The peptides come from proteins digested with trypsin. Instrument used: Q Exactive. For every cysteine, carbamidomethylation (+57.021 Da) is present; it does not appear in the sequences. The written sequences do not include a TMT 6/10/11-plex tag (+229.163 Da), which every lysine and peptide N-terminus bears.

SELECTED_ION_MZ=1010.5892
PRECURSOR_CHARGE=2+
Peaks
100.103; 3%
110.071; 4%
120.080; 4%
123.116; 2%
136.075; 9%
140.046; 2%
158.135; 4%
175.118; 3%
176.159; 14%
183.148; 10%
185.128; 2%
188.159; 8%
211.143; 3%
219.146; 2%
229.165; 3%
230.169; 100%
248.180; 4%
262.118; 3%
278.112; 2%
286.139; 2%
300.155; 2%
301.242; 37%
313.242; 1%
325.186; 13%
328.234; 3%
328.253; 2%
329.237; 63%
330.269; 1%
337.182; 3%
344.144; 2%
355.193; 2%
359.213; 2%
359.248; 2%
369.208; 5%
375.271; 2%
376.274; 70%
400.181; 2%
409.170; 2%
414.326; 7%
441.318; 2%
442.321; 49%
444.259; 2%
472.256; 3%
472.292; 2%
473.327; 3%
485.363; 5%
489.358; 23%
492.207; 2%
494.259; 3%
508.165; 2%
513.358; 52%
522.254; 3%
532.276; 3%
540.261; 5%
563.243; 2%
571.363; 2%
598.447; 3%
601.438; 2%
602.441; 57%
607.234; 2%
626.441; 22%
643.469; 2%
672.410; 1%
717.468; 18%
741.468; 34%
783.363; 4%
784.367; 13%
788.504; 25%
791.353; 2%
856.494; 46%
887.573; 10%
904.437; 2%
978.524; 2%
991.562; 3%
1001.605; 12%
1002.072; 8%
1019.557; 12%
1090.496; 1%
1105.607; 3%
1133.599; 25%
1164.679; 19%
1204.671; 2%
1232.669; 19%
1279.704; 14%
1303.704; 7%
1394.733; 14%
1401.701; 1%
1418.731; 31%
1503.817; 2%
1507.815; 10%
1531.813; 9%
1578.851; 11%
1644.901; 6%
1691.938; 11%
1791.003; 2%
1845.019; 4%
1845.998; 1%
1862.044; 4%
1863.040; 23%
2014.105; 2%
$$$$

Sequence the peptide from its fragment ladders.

From precursor m/z 1010.5892 and charge 2+, the neutral mass comes to 2019.164 Da.

With water plus a proton (19.018) as the starting point, the y ladder from the C-terminus reads:
y1 376.274: +357.256 = K(+229.16)
y2 489.358: +113.084 = L/I
y3 602.441: +113.083 = L/I
y4 717.468: +115.027 = D
y5 788.504: +71.036 = A
y6 887.573: +99.069 = V
y8 1164.679: +277.106 = a gap (could be N + Y, in either order)
y9 1279.704: +115.025 = D
y10 1394.733: +115.029 = D
y11 1507.815: +113.082 = L/I
y12 1578.851: +71.036 = A
y13 1691.938: +113.087 = L/I
Subtracting the last y ion from MH+: 328.23 = V with the terminal +229.16

Series: b; read from: N-terminus; start: a proton (1.007):
b1 329.237: +328.230 = V with the terminal +229.16
b2 442.321: +113.084 = L/I
b3 513.358: +71.037 = A
b4 626.441: +113.083 = L/I
b5 741.468: +115.027 = D
b6 856.494: +115.026 = D
b7 1019.557: +163.063 = Y
b8 1133.599: +114.042 = N
b9 1232.669: +99.070 = V
b10 1303.704: +71.035 = A
b11 1418.731: +115.027 = D
b12 1531.813: +113.082 = L/I
b13 1644.901: +113.088 = L/I
Mass difference, last b ion to MH+ minus H2O: 357.26 = K(+229.16)

The match is the peptide VLALDDYNVADLIK. Its calculated mass is 2019.166 Da. Telling L from I takes more than these masses.

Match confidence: 0.99
Fragment assignments:
136.075 → Imm-Y
185.128 → int(LA)
230.169 → cleaved tag
278.112 → int(YN)
286.139 → int(VAD)
300.155 → int(ALD)
301.242 → a_1+
329.237 → b_1+
344.144 → int(LDD)
359.248 → y_1-NH3+
376.274 → y_1+
400.181 → int(NVAD)
414.326 → a_2+
442.321 → b_2+
485.363 → a_3+
489.358 → y_2+
492.207 → int(DYNV)
508.165 → int(DDYN)
513.358 → b_3+
598.447 → a_4+
602.441 → y_3+
626.441 → b_4+
717.468 → y_4+
741.468 → b_5+
788.504 → y_5+
856.494 → b_6+
887.573 → y_6+
991.562 → a_7+
1002.072 → prec-NH3++
1019.557 → b_7+
1105.607 → a_8+
1133.599 → b_8+
1164.679 → y_8+
1204.671 → a_9+
1232.669 → b_9+
1279.704 → y_9+
1303.704 → b_10+
1394.733 → y_10+
1401.701 → b_11-NH3+
1418.731 → b_11+
1503.817 → a_12+
1507.815 → y_11+
1531.813 → b_12+
1578.851 → y_12+
1644.901 → b_13+
1691.938 → y_13+